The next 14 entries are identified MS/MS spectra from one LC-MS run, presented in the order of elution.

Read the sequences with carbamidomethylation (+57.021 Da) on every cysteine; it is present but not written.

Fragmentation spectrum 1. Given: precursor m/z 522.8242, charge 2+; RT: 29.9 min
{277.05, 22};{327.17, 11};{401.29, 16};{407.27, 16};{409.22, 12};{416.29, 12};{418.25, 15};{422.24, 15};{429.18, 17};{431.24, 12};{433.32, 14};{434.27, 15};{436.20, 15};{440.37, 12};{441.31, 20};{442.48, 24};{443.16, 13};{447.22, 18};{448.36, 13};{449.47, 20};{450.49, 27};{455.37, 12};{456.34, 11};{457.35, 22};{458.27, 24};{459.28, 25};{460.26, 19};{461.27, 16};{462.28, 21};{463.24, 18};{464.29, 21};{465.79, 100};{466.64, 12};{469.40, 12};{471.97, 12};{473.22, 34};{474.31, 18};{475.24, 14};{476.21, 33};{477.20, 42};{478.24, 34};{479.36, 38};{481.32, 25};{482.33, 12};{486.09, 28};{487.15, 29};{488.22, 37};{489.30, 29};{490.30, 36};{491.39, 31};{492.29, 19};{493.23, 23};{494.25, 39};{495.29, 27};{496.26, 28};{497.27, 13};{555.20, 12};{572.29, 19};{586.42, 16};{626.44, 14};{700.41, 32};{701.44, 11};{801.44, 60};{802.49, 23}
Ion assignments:
473.22,y4+
586.42,y5+
700.41,y6+
801.44,y7+
479.36,y9++
459.28,b5+
572.29,b6+
327.17,b4-H2O+
555.20,b6-NH3+
701.44,y6+ 13C
802.49,y7+ 13C
Best candidate: SGVTNIVVKK (confident, 99%)
Modifications: none
Mass error: -0.0 ppm
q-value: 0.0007
From protein: Polyadenylate-binding protein (TCDM_00069, V5DUJ1)
Observed mass: 1043.634 Da

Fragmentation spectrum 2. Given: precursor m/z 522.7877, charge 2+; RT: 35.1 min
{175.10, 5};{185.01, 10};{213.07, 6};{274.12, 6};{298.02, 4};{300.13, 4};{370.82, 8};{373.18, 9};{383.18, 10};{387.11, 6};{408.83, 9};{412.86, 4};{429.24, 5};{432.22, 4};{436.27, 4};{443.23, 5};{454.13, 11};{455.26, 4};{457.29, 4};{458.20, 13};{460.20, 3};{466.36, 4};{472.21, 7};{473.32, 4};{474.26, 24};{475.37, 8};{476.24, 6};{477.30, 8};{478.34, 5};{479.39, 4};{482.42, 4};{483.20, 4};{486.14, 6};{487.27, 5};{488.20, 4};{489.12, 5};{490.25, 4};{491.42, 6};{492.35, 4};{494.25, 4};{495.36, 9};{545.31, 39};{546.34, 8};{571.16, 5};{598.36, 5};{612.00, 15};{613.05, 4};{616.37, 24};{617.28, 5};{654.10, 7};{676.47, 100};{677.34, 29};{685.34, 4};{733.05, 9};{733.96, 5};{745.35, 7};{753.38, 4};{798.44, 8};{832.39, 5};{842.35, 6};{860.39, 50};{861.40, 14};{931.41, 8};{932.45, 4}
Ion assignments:
274.12,y2+
745.35,y7+
373.18,y7++
300.13,b3+
185.01,b2-H2O+
753.38,b8-H2O+
474.26,y4+ or b5+
Best candidate: TTPSSPSLVR (fairly confident, 90%)
Modifications: none
Mass error: -0.3 ppm
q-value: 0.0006
From protein: Reverse transcriptase domain-containing protein (C3747_129g129, A0A2V2WAG5)
Observed mass: 1043.561 Da

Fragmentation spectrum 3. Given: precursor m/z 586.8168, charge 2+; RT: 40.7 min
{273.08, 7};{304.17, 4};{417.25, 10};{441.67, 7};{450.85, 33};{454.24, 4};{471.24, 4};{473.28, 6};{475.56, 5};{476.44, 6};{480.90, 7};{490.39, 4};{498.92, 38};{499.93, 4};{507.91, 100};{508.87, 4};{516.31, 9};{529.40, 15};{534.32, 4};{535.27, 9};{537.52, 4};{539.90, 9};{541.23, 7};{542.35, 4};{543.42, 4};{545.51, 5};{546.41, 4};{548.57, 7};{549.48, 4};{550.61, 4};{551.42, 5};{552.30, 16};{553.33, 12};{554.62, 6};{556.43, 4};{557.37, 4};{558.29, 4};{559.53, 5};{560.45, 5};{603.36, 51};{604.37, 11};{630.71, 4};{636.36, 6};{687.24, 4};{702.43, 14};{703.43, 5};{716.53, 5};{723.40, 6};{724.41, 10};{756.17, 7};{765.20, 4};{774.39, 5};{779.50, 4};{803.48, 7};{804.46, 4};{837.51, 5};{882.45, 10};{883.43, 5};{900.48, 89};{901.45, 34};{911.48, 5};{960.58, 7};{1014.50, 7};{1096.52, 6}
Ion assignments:
304.17,y2+
417.25,y3+
516.31,y4+
603.36,y5+
702.43,y6+
803.48,y7+
900.48,y8+
450.85,y8++
1014.50,y9+
507.91,y9++
273.08,b3+
471.24,b5+
882.45,y8-H2O+
498.92,y9-H2O++
454.24,b5-NH3+
552.30,b6-H2O+
604.37,y5+ 13C
703.43,y6+ 13C
804.46,y7+ 13C
901.45,y8+ 13C
Best candidate: SANPTVSVLER (confident, 99%)
Modifications: none
Mass error: -0.6 ppm
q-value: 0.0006
From protein: plant cystathionine gamma-synthase (TCDM_00169, V5DUQ5)
Observed mass: 1171.619 Da

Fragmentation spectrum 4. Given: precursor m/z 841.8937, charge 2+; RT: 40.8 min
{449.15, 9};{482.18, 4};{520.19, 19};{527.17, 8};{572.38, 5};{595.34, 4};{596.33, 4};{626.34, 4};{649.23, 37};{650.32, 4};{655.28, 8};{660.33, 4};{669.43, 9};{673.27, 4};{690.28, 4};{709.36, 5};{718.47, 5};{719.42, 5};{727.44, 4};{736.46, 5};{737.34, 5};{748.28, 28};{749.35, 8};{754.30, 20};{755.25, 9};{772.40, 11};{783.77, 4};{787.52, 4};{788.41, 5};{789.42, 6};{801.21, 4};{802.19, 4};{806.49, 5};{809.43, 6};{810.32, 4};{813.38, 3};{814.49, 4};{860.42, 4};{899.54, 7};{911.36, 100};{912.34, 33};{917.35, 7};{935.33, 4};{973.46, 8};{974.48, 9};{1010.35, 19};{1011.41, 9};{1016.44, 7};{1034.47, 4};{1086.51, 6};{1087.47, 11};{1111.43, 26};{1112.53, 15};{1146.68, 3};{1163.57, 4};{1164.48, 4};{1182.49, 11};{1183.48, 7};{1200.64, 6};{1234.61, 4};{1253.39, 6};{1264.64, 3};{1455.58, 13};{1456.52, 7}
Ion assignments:
449.15,y3+
520.19,y4+
649.23,y5+
748.28,y6+
911.36,y7+
1010.35,y8+
1111.43,y9+
1182.49,y10+
1455.58,y13+
673.27,b7+
772.40,b8+
935.33,b9+
1034.47,b10+
1163.57,b11+
1234.61,b12+
655.28,b7-H2O+
754.30,b8-H2O+
917.35,b9-H2O+
1016.44,b10-H2O+
650.32,y5+ 13C
749.35,y6+ 13C
755.25,b8-H2O+ 13C
912.34,y7+ 13C
1011.41,y8+ 13C
1112.53,y9+ 13C
1183.48,y10+ 13C
1456.52,y13+ 13C
Best candidate: VQSDAATVYVEACNR (confident, 99%)
Modifications: only the fixed ones
Mass error: -0.1 ppm
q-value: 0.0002
From protein: Leucine-rich repeat protein (TCDM_06378, V5BC30)
Observed mass: 1681.773 Da

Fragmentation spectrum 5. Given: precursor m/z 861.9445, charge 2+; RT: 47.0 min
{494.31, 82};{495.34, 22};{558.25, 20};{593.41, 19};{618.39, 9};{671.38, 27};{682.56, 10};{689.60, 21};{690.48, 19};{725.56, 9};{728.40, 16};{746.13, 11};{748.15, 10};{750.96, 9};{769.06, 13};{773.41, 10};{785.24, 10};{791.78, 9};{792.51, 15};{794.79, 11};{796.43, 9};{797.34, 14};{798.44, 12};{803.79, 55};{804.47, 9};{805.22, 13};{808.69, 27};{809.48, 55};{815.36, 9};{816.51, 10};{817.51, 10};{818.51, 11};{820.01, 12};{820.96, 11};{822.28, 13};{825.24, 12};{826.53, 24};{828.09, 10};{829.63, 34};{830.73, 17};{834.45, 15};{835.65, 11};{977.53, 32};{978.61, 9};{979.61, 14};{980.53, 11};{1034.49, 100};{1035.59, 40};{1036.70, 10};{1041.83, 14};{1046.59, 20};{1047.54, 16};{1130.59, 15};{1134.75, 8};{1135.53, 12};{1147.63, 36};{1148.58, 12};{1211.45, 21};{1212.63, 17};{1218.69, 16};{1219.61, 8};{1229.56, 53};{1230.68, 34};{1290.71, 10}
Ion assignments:
494.31,y4+
593.41,y5+
792.51,y7+
977.53,y9+
1034.49,y10+
1147.63,y11+
1218.69,y12+
1130.59,b13+
1229.56,b14+
558.25,b7-H2O+
671.38,b8-H2O+
728.40,b9-H2O+
495.34,y4+ 13C
978.61,y9+ 13C
1035.59,y10+ 13C
1148.58,y11+ 13C
1219.61,y12+ 13C
1230.68,b14+ 13C
Best candidate: GFGTAAAIGGQAQVPSYK (fairly confident, 90%)
Modifications: none
Mass error: +0.4 ppm
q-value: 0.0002
From protein: Uncharacterized protein (TCDM_03043, V5BKG5)
Observed mass: 1721.874 Da

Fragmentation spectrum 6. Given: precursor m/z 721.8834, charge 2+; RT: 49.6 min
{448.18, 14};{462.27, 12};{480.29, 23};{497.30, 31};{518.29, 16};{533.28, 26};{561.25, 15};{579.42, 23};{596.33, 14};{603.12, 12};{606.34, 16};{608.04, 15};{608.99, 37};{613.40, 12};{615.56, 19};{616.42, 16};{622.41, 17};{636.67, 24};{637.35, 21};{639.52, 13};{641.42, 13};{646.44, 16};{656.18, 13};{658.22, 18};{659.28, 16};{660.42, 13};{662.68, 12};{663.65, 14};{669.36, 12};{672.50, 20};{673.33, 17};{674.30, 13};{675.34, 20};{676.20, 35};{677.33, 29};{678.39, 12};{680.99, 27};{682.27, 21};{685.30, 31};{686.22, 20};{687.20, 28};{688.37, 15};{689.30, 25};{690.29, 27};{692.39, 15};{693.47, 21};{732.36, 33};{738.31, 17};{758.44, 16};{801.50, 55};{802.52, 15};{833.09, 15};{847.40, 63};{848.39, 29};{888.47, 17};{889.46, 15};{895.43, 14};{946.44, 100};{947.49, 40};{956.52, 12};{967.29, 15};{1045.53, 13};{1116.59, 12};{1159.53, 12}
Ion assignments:
448.18,y4+
561.25,y5+
675.34,y6+
732.36,y7+
847.40,y8+
946.44,y9+
1045.53,y10+
1159.53,y11+
497.30,b5+
596.33,b6+
480.29,b5-NH3+
579.42,b6-NH3+
693.47,b7-H2O+
848.39,y8+ 13C
947.49,y9+ 13C
Best candidate: AVLNVVDGNLSDAR (confident, 99%)
Modifications: none
Mass error: -0.2 ppm
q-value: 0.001
From protein: SB domain-containing protein (TCDM_04417, V5BQQ0)
Observed mass: 1441.752 Da

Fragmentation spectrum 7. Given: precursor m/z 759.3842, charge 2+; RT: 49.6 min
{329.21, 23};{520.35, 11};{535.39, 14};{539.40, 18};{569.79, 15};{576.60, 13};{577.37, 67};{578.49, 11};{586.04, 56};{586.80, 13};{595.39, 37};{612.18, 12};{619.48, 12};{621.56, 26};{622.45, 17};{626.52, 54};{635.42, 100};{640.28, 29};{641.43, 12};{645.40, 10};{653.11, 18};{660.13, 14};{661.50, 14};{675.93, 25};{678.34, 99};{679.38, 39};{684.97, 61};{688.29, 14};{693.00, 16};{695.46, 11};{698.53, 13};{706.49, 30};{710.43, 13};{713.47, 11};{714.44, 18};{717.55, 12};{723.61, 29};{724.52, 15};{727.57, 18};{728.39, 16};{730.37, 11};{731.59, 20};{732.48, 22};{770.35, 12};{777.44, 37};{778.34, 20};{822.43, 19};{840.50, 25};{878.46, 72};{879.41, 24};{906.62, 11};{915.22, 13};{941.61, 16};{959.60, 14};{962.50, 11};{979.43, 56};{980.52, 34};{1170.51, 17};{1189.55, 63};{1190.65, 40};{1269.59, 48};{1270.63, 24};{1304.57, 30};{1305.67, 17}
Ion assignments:
520.35,y5+
577.37,y6+
678.34,y7+
777.44,y8+
878.46,y9+
979.43,y10+
1189.55,y12+
595.39,y12++
1304.57,y13+
653.11,y13++
329.21,b3+
539.40,b5+
640.28,b6+
840.50,b8+
941.61,b9+
962.50,y10-NH3+
822.43,b8-H2O+
578.49,y6+ 13C
641.43,b6+ 13C
679.38,y7+ 13C
778.34,y8+ 13C
879.41,y9+ 13C
980.52,y10+ 13C
1190.65,y12+ 13C
1305.67,y13+ 13C
Best candidate: VNDPLTTVTGGMANK (confident, 99%)
Modifications: none
Mass error: -1.1 ppm
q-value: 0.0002
From protein: Kinesin-like protein (TCDM_08966, V5D733)
Observed mass: 1516.754 Da

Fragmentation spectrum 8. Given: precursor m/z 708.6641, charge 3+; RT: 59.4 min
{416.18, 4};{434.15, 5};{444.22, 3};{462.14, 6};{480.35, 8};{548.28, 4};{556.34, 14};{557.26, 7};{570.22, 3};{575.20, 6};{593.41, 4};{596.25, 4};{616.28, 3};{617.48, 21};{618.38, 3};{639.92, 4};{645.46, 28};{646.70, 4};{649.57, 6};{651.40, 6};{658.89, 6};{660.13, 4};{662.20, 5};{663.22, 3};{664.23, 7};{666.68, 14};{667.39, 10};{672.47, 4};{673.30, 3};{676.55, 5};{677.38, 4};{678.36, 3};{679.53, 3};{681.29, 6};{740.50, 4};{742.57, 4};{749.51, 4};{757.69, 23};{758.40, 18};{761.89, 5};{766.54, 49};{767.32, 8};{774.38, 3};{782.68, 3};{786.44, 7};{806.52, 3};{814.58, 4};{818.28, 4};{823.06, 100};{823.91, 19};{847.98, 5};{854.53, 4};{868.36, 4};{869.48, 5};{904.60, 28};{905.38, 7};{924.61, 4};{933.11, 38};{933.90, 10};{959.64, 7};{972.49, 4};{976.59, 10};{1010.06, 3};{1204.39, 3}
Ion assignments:
556.34,y4+
786.44,y6+
972.49,y8+
617.48,y10++
666.68,y11++
766.54,y13++
823.06,y14++
904.60,y15++
933.11,y16++
976.59,y17++
480.35,b5+
593.41,b6+
645.46,y17-H2O+++
774.38,b8-H2O+
557.26,y4+ 13C
Best candidate: DGSGYIQAVFNGETEPFHR (confident, 99%)
Modifications: none
Mass error: -0.2 ppm
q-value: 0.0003
From protein: asparagine--tRNA ligase (TCDM_04713, V5DGS5)
Observed mass: 2122.970 Da

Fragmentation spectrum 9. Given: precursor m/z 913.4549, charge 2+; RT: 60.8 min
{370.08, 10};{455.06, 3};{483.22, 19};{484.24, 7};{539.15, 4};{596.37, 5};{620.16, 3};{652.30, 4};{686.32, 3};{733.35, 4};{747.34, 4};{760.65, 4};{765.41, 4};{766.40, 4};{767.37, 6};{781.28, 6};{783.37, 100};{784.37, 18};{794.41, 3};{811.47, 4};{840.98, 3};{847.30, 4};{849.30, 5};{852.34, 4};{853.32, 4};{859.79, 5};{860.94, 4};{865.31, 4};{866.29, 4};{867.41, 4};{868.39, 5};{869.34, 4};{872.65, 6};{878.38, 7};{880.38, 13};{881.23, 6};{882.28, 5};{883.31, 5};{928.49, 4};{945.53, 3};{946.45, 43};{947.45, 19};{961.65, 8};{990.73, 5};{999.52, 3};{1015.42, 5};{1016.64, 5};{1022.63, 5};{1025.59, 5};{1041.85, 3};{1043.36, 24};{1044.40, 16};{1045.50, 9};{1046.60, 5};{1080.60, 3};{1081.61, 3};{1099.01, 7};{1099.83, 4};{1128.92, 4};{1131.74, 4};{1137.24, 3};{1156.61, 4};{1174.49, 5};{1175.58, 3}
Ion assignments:
686.32,y7+
783.37,y8+
946.45,y9+
1045.50,y10+
1174.49,y11+
652.30,b5+
781.28,b6+
880.38,b7+
1043.36,b8+
765.41,y8-H2O+
928.49,y9-H2O+
1156.61,y11-H2O+
852.34,a7+
1015.42,a8+
784.37,y8+ 13C
881.23,b7+ 13C
947.45,y9+ 13C
1044.40,b8+ 13C
1046.60,y10+ 13C
1175.58,y11+ 13C
Best candidate: LFEFDEVYPPAATQAK (fairly confident, 90%)
Modifications: none
Mass error: +1.0 ppm
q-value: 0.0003
From protein: Kinesin-like protein (TCDM_00513, V5BWY3)
Observed mass: 1824.895 Da

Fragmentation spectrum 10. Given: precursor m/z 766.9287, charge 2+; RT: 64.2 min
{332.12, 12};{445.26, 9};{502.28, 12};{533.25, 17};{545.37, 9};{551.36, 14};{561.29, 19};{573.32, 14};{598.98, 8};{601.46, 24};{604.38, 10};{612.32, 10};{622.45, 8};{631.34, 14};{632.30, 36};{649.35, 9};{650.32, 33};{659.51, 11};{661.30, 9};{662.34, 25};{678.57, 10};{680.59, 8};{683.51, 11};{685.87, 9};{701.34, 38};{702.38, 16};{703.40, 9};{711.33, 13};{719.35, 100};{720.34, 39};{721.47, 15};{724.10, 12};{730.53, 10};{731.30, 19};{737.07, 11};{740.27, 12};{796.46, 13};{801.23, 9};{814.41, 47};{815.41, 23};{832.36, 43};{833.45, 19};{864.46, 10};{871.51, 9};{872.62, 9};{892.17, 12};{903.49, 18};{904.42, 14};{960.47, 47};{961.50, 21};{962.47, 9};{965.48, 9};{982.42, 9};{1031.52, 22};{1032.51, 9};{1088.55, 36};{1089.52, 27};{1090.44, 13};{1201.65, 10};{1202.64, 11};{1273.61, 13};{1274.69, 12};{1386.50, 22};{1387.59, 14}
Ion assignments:
662.34,y5+
719.35,y6+
832.36,y7+
903.49,y8+
960.47,y9+
1088.55,y11+
1201.65,y12+
601.46,y12++
332.12,b3+
445.26,b4+
573.32,b6+
701.34,b8+
814.41,b9+
871.51,b10+
1273.61,b13+
612.32,b7-H2O+
796.46,b9-H2O+
502.28,b5+ or y4+
1031.52,y10+ or b11+
702.38,b8+ 13C
720.34,y6+ 13C
833.45,y7+ 13C
961.50,y9+ 13C
1089.52,y11+ 13C
1274.69,b13+ 13C
Best candidate: AFIIGAGALGCELIK (confident, 99%)
Modifications: only the fixed ones
Mass error: -0.3 ppm
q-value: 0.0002
From protein: Ubiquitin-activating enzyme e1 (TCDM_08968, V5BB41)
Observed mass: 1531.843 Da

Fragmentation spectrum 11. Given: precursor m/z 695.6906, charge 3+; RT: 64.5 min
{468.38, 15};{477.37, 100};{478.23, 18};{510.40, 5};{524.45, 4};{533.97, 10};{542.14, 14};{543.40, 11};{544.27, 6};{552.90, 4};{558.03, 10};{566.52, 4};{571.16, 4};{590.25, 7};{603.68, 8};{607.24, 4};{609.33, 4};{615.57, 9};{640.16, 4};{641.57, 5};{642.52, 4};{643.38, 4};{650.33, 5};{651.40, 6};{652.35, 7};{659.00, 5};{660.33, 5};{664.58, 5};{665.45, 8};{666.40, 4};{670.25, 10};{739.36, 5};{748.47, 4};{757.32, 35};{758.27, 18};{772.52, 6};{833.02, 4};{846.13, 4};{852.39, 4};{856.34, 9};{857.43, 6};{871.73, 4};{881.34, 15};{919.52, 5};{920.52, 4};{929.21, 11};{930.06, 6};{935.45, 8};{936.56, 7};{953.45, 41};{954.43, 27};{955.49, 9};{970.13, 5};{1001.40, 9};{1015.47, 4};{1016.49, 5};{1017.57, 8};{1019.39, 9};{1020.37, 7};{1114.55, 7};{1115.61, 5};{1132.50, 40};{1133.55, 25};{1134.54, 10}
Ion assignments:
542.14,y4+
670.25,y5+
757.32,y6+
856.34,y7+
953.45,y8+
477.37,y8++
533.97,y9++
748.47,y13++
929.21,y16++
590.25,b5+
1019.39,b9+
1132.50,b10+
615.57,b11++
772.52,b14++
919.52,b16++
1001.40,b9-H2O+
1114.55,b10-H2O+
758.27,y6+ 13C
954.43,y8+ 13C
1020.37,b9+ 13C
1115.61,b10-H2O+ 13C
1133.55,b10+ 13C
Best candidate: DIDFVKDVSLPVSQFM[+15.9949]TK (confident, 99%)
Modifications: oxidation on M16
Mass error: -0.0 ppm
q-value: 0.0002
From protein: Inosine-5'-monophosphate dehydrogenase (TCDM_09871, V5BDG8)
Observed mass: 2084.050 Da

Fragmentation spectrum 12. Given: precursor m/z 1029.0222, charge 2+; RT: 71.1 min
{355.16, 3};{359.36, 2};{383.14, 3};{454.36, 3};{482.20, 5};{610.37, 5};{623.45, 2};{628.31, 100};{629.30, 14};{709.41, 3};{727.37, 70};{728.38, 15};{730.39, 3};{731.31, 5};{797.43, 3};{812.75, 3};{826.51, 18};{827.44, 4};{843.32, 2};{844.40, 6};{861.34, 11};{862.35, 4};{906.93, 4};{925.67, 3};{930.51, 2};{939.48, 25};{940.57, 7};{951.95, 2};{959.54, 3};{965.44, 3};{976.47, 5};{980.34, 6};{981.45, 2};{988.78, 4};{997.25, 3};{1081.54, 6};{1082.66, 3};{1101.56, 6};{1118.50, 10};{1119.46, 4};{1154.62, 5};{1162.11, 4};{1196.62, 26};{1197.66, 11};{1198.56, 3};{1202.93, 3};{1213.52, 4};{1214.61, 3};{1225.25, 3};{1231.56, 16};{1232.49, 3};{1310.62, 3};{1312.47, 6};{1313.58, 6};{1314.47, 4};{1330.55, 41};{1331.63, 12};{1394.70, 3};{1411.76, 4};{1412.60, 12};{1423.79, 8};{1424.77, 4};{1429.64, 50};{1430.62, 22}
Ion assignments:
359.36,y3+
628.31,y6+
727.37,y7+
826.51,y8+
939.48,y9+
1081.54,y11+
1196.62,y12+
1423.79,y14+
861.34,b7+
976.47,b8+
1118.50,b10+
1231.56,b11+
1330.55,b12+
1429.64,b13+
610.37,y6-H2O+
709.41,y7-H2O+
731.31,b6-NH3+
843.32,b7-H2O+
844.40,b7-NH3+
1213.52,b11-H2O+
1312.47,b12-H2O+
1313.58,b12-NH3+
1411.76,b13-H2O+
1412.60,b13-NH3+
629.30,y6+ 13C
728.38,y7+ 13C
827.44,y8+ 13C
862.35,b7+ 13C
940.57,y9+ 13C
1082.66,y11+ 13C
1119.46,b10+ 13C
1197.66,y12+ 13C
1232.49,b11+ 13C
1314.47,b12-NH3+ 13C
1331.63,b12+ 13C
1424.77,y14+ 13C
1430.62,b13+ 13C
Best candidate: DGM[+15.9949]WQNIDAALVVPGDLVK (fairly confident, 90%)
Modifications: oxidation on M3
Mass error: -0.0 ppm
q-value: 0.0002
From protein: Plasma membrane ATPase (TCDM_05654, V5BDL7)
Observed mass: 2056.030 Da

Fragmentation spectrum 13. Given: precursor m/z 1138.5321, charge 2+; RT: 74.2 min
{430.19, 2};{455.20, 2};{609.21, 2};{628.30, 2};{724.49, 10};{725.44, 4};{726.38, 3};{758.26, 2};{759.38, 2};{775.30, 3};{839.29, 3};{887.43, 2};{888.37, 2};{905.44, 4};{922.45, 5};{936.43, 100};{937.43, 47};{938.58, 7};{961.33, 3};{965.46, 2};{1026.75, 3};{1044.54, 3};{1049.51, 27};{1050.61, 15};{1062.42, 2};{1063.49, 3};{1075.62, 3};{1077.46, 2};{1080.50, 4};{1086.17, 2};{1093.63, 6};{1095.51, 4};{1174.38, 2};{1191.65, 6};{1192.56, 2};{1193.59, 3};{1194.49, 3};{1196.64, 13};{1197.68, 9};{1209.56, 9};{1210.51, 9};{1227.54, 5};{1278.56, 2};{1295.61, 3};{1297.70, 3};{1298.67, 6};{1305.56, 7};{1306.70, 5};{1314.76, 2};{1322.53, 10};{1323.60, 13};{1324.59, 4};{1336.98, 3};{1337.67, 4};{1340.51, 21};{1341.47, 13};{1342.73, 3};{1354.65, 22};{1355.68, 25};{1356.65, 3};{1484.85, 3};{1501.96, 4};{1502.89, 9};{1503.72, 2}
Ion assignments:
724.49,y6+
839.29,y7+
936.43,y8+
1049.51,y9+
1196.64,y10+
1297.70,y11+
1354.65,y12+
775.30,b7+
922.45,b8+
1080.50,b10+
1227.54,b11+
1340.51,b12+
1337.67,y12-NH3+
758.26,b7-NH3+
905.44,b8-NH3+
961.33,b9-H2O+
1062.42,b10-H2O+
1209.56,b11-H2O+
1210.51,b11-NH3+
1322.53,b12-H2O+
1323.60,b12-NH3+
725.44,y6+ 13C
937.43,y8+ 13C
1050.61,y9+ 13C
1197.68,y10+ 13C
1324.59,b12-NH3+ 13C
1341.47,b12+ 13C
Best candidate: NGDDLEMFGTFIPDSSYIVR (fairly confident, 90%)
Modifications: none
Mass error: +1.3 ppm
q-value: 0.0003
Observed mass: 2275.050 Da

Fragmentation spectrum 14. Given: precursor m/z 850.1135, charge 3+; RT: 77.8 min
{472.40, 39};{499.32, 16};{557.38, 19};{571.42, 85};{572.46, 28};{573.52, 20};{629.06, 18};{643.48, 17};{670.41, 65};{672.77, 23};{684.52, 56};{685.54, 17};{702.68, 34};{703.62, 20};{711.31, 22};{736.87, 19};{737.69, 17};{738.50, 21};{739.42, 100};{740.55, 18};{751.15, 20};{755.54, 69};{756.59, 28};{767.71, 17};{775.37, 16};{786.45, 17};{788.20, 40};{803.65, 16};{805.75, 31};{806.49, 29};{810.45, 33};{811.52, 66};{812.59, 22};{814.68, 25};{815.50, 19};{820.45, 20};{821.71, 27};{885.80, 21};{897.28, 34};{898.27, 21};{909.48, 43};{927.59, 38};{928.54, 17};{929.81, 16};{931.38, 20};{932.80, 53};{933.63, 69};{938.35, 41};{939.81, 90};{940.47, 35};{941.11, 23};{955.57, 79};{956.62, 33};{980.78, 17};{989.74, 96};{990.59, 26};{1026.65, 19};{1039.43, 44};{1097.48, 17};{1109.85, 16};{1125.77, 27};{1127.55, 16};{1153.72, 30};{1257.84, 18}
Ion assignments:
472.40,y4+
684.52,y6+
755.54,y7+
955.57,y9+
1026.65,y10+
811.52,y15++
940.47,y18++
670.41,b7+
927.59,b10+
1039.43,b21++
738.50,y7-NH3+
739.42,b8-H2O+
571.42,y5+ or b6+
629.06,b13-H2O++ or y12-H2O++
711.31,y13++ or b14++
980.78,b20-H2O++ or y19-H2O++
989.74,y19++ or b20++
1127.55,y11+ or b12+
685.54,y6+ 13C
740.55,b8-H2O+ 13C
756.59,y7+ 13C
928.54,b10+ 13C
956.62,y9+ 13C
Best candidate: VAITDAVSVASLM[+15.9949]M[+15.9949]TAEAAIVDLPK (fairly confident, 90%)
Modifications: oxidation on M13 and oxidation on M14
Mass error: +0.4 ppm
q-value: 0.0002
Observed mass: 2547.319 Da

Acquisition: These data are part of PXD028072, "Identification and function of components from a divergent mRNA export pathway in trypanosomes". Taxon: Trypanosoma cruzi Dm28c. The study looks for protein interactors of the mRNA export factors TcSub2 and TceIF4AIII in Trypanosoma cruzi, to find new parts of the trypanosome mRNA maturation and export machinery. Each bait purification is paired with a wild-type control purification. The sample: strain: Dm28c; genotype: wild type. The protein sample was treated with trypsin for digestion. Acquired on LTQ Orbitrap XL ETD. Low-resolution MS/MS; allow 0.5 m/z on fragment masses.